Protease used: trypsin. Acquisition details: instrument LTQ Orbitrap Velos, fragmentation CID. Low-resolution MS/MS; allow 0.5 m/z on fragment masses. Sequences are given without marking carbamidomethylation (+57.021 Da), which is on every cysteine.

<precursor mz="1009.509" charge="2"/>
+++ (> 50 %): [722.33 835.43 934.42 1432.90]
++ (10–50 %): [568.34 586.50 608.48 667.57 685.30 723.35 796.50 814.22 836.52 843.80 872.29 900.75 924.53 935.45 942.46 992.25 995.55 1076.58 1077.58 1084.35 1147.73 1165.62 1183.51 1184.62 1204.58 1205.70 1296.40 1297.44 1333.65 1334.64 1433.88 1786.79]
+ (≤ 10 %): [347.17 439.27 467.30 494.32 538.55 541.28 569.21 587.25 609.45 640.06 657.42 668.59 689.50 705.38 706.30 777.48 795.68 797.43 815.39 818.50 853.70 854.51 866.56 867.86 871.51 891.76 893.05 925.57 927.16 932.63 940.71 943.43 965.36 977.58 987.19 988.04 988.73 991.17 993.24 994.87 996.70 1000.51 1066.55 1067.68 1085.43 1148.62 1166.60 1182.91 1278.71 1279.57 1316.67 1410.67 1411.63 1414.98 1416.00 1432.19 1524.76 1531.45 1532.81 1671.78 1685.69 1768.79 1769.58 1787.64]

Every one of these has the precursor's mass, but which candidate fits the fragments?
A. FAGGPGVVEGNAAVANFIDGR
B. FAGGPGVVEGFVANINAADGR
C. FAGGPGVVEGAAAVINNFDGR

FAGGPGVVEGAAAVINNFDGR, option C.

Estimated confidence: confident, 99%
Fragment assignments: 835.43 = y7, 722.33 = y6, 1432.90 = y14, 934.42 = y8, 1204.58 = y12, 1333.65 = y13, 1076.58 = y10, 900.75 = y19²⁺, 843.80 = y17²⁺, 1183.51 = b14, 1084.35 = b13, 1433.88 = y14 iso1, 1334.64 = y13 iso1, 836.52 = y7 iso1, 1205.70 = y12 iso1, 586.50 = b7, 942.46 = b11, 568.34 = b7-H2O, 1184.62 = b14 iso1, 685.30 = b8, 872.29 = y18²⁺, 935.45 = y8 iso1, 608.48 = y5, 667.57 = y13²⁺ or b8-H2O, 723.35 = y6 iso1, 1786.79 = b19, 924.53 = b11-H2O, 796.50 = b9-H2O, 995.55 = b12-H2O, 1165.62 = b14-H2O, 1147.73 = y11, 1077.58 = y10 iso1, 814.22 = b9, 1066.55 = b13-H2O, 1085.43 = b13 iso1, 871.51 = b10, 943.43 = b11 iso1, 1787.64 = b19 iso1, 494.32 = y4, 1410.67 = b16, 996.70 = b12-H2O iso1, 705.38 = y6-NH3, 1166.60 = b14-H2O iso1, 1278.71 = b15-H2O, 1148.62 = y11 iso1, 1000.51 = precursor-H2O²⁺, 797.43 = b9-H2O iso1, 1524.76 = b17, 1411.63 = b16 iso1, 347.17 = y3, 1279.57 = b15-H2O iso1, 1067.68 = b13-H2O iso1, 815.39 = b9 iso1, 569.21 = b7-H2O iso1, 1671.78 = b18, 925.57 = b11-H2O iso1, 1316.67 = y13-NH3, 657.42 = a8, 706.30 = y6-NH3 iso1, 818.50 = y7-NH3, 609.45 = y5 iso1, 1768.79 = b19-H2O